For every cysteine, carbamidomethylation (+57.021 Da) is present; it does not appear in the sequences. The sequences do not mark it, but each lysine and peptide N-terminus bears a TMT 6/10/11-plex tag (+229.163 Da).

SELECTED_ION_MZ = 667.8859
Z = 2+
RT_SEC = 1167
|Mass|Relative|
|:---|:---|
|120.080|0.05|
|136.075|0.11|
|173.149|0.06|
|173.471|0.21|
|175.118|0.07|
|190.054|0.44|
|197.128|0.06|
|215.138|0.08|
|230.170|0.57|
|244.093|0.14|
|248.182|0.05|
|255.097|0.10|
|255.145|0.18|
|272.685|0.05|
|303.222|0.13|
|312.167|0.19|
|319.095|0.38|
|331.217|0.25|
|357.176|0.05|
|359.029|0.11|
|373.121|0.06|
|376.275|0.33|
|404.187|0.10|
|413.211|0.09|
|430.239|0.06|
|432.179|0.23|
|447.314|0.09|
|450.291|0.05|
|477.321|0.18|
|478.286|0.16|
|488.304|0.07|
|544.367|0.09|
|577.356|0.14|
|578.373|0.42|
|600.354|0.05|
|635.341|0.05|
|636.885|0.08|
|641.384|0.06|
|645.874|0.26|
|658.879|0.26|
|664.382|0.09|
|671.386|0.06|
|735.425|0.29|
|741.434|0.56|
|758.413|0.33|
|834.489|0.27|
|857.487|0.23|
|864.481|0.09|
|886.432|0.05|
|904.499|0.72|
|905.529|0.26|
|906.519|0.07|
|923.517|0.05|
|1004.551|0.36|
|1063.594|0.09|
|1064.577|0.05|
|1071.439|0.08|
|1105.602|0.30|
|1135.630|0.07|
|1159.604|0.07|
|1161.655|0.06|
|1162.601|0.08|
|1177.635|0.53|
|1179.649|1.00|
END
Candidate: TFVSAVATGPR
Conf.: 0.99
Theoretical neutral mass: 1333.7557 Da
Explained intensity: 36%
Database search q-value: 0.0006
Precursor neutral mass: 1333.757 Da
Stretches of unproven order: T8-G9
Identified fragments: 120.080 is immonium F, 175.118 is y1, 230.170 is whole tag, 255.145 is y2-NH3, 303.222 is a1, 312.167 is y3-NH3, 331.217 is b1, 413.211 is y4-NH3, 430.239 is y4, 450.291 is a2, 478.286 is b2, 577.356 is b3, 600.354 is y6, 658.879 is precursor-H2O++, 664.382 is b4, 671.386 is y7, 735.425 is b5, 758.413 is y8, 834.489 is b6, 857.487 is y9, 905.529 is b7, 1004.551 is y10, 1063.594 is b9

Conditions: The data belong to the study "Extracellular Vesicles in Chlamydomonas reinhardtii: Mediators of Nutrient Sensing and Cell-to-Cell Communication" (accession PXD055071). The sample was prepared from Chlamydomonas reinhardtii. Recorded for this sample: material: extracellular vesicles from culture medium. Peptides were generated by digestion with trypsin. How were the spectra acquired? On Orbitrap Fusion, using HCD.